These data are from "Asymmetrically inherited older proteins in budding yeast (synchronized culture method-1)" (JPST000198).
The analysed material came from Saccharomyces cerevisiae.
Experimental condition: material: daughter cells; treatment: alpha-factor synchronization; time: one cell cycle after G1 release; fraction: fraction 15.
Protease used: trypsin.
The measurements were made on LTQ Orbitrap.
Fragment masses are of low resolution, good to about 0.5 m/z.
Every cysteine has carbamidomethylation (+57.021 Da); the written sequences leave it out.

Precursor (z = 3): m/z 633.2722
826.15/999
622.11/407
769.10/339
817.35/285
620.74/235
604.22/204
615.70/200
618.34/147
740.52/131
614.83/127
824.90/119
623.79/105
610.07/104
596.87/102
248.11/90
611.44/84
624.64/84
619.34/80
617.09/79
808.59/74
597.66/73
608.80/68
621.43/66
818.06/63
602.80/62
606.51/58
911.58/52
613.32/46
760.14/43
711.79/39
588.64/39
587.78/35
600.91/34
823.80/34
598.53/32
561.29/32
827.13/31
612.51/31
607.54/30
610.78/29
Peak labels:
  911.58 y7+
  711.79 y12++
  740.52 y13++
  769.10 y14++
  826.15 y15++
  248.11 b2+
  602.80 b12++
  604.22 y10++ or y16+++
  817.35 y15-NH3++ or y15-H2O++
ID: SCNGGTDGHTCGLNWQK(+6)
Posterior probability: 0.90
PTMs: a heavy SILAC label on K17 | Chemical formula: C69[13C]6H114N26O28S2 | Calculated mass: 1896.7939 Da | Precursor mass error: +0.5 ppm | Protein: Mannan endo-1,6-alpha-mannosidase DFG5 (DFG5, Q05031) | Organism: Saccharomyces cerevisiae | Measured neutral mass: 1896.795 Da | Stretches of unproven order: S1-C2, T6-T10, C11-G12, L13-K17